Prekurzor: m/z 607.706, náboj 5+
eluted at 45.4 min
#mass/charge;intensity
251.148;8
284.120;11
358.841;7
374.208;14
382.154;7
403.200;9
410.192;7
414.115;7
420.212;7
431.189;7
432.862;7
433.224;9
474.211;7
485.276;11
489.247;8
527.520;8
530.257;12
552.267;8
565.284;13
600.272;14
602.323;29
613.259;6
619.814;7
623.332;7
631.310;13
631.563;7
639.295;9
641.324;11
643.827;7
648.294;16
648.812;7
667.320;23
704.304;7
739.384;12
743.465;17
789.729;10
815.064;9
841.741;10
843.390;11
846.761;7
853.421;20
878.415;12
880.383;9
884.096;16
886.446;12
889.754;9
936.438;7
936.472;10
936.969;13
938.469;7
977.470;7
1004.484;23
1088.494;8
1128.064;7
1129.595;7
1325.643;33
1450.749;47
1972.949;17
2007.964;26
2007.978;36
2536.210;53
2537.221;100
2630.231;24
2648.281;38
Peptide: VVGLEPGEFVHTFGDAHLYLNHLDQAR (0.90)
Mods: none | Chemical formula: C138H204N38O40 | Theoretical neutral mass: 3033.5097 Da | Explained intensity: 41% | Bond coverage: 9 of 26 | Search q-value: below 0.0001 | Protein: Thymidylate synthase (thyA, Q9A6H0) | Organism: Caulobacter vibrioides | Measured neutral mass: 3033.494 Da | Residues whose order the peaks leave open: V1-E5, P6-V10, H11-D15, A16-L18, Y19-L20, Q25-R27
Fragment assignments: y3+ at 374.21; y4+ at 489.25; y5+ at 602.32; y6+ at 739.38; y7+ at 853.42; y9+ at 1129.60; y9++ at 565.28; y12+ at 1450.75; y17+ at 2007.98; y17++ at 1004.48; y22+ at 2537.22; y23-H2O+ at 2648.28; PGEF internal at 431.19; PGEFV internal at 530.26; PGEFVH internal at 667.32

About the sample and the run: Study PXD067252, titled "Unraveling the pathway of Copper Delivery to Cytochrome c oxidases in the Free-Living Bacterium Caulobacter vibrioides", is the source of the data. Sample: Caulobacter vibrioides NA1000. Digestion: trypsin. MS instrument: timsTOF Pro.